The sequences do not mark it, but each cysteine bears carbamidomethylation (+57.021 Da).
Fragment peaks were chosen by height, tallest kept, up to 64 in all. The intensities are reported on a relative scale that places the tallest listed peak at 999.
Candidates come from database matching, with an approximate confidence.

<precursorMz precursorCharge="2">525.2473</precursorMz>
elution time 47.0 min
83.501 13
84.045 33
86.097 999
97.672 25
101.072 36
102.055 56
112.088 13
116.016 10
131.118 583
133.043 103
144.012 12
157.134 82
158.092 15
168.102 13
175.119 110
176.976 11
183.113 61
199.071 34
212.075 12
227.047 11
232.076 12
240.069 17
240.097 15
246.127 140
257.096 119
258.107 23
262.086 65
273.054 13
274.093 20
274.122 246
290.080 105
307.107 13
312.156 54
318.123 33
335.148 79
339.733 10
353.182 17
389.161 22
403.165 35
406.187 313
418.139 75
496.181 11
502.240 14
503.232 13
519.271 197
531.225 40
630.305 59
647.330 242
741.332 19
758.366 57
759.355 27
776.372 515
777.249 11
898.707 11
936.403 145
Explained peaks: imm E-18 84.05, imm L/I 86.10, imm Q 101.07, imm E 102.06, imm R-17 112.09, imm C(cam) 133.04, y(1)-17 158.09, y(1) 175.12, internal-AC 232.08, internal-EQ-18 240.10, a(2) 246.13, internal-EQ 258.11, internal-CE-28 262.09, b(2) 274.12, internal-CE 290.08, y(2)-17 318.12, y(2) 335.15, y(3)-17 389.16, b(3) 403.17, y(3) 406.19, internal-CEQ 418.14, y(4)-17 502.24, a(4) 503.23, y(4) 519.27, b(4) 531.23, y(5)-17 630.31, y(5) 647.33, y(6)-18 758.37, y(6) 776.37, y(7) 936.40
First choice: LCEQIACR (prob. 99%)
Elemental formula: C41H72N14O14S2; Calculated mass: 1048.4794 Da; Precursor mass error: +0.6 ppm; Explained intensity: 76%; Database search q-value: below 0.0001; Taxon: Leishmania tarentolae; Precursor neutral mass: 1048.480 Da; Order not shown by the fragments: none

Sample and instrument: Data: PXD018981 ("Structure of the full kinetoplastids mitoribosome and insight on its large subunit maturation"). Species listed for the study: Leishmania tarentolae and Trypanosoma cruzi cruzi. The digesting enzyme was trypsin. Instrument used: Q Exactive.